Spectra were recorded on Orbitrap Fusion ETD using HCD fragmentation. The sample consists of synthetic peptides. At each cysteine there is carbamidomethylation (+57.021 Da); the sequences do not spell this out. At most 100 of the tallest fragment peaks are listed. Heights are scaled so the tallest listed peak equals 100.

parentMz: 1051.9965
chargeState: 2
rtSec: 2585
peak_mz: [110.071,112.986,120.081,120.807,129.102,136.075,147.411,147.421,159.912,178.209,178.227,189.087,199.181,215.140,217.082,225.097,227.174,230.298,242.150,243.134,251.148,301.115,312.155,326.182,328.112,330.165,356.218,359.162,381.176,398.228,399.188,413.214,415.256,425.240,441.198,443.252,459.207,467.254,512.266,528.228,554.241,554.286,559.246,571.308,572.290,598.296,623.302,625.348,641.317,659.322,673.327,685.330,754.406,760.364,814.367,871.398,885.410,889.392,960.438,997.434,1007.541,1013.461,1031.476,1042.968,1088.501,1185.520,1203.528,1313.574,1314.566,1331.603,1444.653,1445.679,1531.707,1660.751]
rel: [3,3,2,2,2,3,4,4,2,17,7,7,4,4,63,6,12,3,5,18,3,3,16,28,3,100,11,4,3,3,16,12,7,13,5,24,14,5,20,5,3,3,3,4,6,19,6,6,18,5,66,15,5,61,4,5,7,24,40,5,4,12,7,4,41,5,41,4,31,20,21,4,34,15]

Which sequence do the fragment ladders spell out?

With m/z 1051.9965 and charge 2+, the precursor has a neutral mass of 2101.978 Da.

y series, C-terminal end first, starting from the mass of water plus a proton (19.018):
y? 326.182: +307.164 = a stretch that the mass alone does not identify
y? 413.214: +87.032 = S
y? 673.327: +260.113 = a gap that may be L/I + M(+15.99), or P + Y (this step gives no order)
y? 760.364: +87.037 = S
y? 889.392: +129.028 = E
y? 960.438: +71.046 = A
y? 1031.476: +71.038 = A
y? 1088.501: +57.025 = G
y? 1203.528: +115.027 = D
y? 1331.603: +128.075 = Q
y? 1531.707: +200.104 = a gap that may be L/I + S, or T + V (this step gives no order)
y? 1660.751: +129.044 = E
Spacing between the final y ion and MH+: 442.23 = a stretch that the mass alone does not identify

b series (read from the N-terminus; start 1.007, a proton):
b2 217.082: +216.075 = a gap that may be D + T, or E + S (this step gives no order)
b3 330.165: +113.083 = L/I
b4 443.252: +113.087 = L/I
b5 572.290: +129.038 = E
b6 659.322: +87.032 = S

b 659.322 plus y 1331.603 differs from the neutral mass plus two protons by 113.07 = L/I

These steps get as far as {216.075}LLESLQDGAAES{260.113}S{307.164}, leaving the gaps open. Mass does not tell L from I, so L stands for either.

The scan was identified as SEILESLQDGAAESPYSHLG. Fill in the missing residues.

The gap of 216.075 is SE, calculated 216.075.
The gap of 260.113 is PY, calculated 260.116.
The gap of 307.164 is HLG, calculated 307.164.
Total: 2101.980 Da calculated, 2101.978 Da from the precursor.

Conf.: almost certain, 99%
Fragment assignments:
  110.071 imm H
  136.075 imm Y
  189.087 a2
  199.181 internal IL-28
  215.140 internal EI-28
  217.082 b2
  225.097 internal SH
  227.174 internal IL
  242.150 internal LQ
  243.134 internal EI
  251.148 internal HL
  301.115 internal QDG
  312.155 b3-18
  326.182 y3
  330.165 b3
  356.218 internal EIL
  413.214 y4
  415.256 a4
  425.240 b4-18
  443.252 b4
  554.286 b5-18
  572.290 b5
  598.296 internal PYSHL
  641.317 b6-18
  659.322 b6
  673.327 y6
  754.406 b7-18
  760.364 y7
  871.398 y8-18
  889.392 y8
  960.438 y9
  1013.461 y10-18
  1031.476 y10
  1088.501 y11
  1185.520 y12-18
  1203.528 y12
  1313.574 y13-18
  1314.566 y13-17
  1331.603 y13
  1444.653 y14
  1445.679 y14 iso1
  1531.707 y15
  1660.751 y16